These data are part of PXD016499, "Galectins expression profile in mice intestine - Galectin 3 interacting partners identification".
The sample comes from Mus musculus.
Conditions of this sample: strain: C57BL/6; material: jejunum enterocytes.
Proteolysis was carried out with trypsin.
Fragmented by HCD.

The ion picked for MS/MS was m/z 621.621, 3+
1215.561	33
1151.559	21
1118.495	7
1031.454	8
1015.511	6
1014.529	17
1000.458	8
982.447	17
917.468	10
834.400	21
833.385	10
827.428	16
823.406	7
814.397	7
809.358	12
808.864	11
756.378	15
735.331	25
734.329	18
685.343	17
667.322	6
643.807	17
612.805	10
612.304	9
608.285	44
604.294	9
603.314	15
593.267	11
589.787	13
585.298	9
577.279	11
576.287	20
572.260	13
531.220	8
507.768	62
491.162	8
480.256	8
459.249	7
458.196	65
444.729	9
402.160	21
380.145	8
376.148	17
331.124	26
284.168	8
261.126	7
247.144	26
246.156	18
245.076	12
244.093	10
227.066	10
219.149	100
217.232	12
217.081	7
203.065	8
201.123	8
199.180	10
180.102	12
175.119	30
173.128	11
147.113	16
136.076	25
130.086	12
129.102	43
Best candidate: FVSDQAPSGM(+15.99)AALC(+57.02)QHK
Match probability: 0.99
Modifications: oxidation on M10 and carbamidomethylation on C14
Molecular formula: C78H123N23O26S2
Matched intensity: 44%
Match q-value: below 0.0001
Protein match: Myosin XVB (Myo15b, I7HPW8)
Position in protein: 1598-1614
Organism: Mus musculus
Neutral mass: 1861.841 Da
Interpreted peaks: 147.11: y1, 284.17: y2, 572.26: y4, 685.34: y5, 756.38: y6, 827.43: y7, 1118.50: y10, 1215.56: y11, 608.29: y11²⁺, 643.81: y12²⁺, 808.86: y15²⁺, 247.14: b2, 129.10: y1-H2O, 130.09: y1-NH3, 1151.56: y11-CH4SO, 576.29: y11-CH4SO²⁺, 219.15: a2, 331.12: internal-SDQ, 402.16: internal-SDQA, 531.22: internal-PSGM(+15.99)AA, 809.36: y15²⁺ 13C